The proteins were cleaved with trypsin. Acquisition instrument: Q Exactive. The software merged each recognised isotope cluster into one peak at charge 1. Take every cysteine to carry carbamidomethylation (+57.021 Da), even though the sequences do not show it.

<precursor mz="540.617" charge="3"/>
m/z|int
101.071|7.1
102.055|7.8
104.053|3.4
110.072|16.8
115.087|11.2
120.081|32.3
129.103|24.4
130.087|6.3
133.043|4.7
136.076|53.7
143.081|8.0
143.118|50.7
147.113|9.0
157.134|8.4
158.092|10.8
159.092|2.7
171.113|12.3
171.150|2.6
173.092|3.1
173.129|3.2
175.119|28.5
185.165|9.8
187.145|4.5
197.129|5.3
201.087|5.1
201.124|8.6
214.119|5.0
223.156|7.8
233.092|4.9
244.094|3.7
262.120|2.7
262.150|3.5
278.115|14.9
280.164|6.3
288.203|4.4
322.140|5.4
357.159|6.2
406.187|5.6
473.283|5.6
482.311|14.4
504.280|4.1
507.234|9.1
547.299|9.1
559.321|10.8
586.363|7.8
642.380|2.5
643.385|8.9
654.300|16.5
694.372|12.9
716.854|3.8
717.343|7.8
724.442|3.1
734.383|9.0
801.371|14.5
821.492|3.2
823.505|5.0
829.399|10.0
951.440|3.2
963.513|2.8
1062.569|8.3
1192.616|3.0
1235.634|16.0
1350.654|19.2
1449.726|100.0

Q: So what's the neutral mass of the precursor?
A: 1618.829 Da, i.e. (m/z − 1.00728) × 3.

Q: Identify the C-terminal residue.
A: Arginine [R].

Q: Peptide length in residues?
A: 13 residues.

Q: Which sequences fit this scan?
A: GIVDRQEQFMQLR [good, 95%]

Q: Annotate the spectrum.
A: 1449.726 y11; 143.118 a2; 120.081 F immonium; 175.119 y1; 1350.654 y10; 1235.634 y9; 694.372 y5; 171.113 b2; 158.092 y1-NH3; 547.299 y4; 102.055 E immonium; 101.071 Q immonium; 288.203 y2; 716.854 y11-NH3++; 262.150 b5-H2O++; 104.053 M immonium

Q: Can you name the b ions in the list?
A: b2.

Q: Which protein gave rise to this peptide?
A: Uncharacterized protein (Tb04.3I12.240, Q583F4), residues 252 to 264.

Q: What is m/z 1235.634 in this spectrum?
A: For m/z 1235.634, the assignment is y9: the last 9 residues (RQEQFMQLR), charge 1+.

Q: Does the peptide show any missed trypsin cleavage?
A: The chain stayed uncut after R5, which makes 1.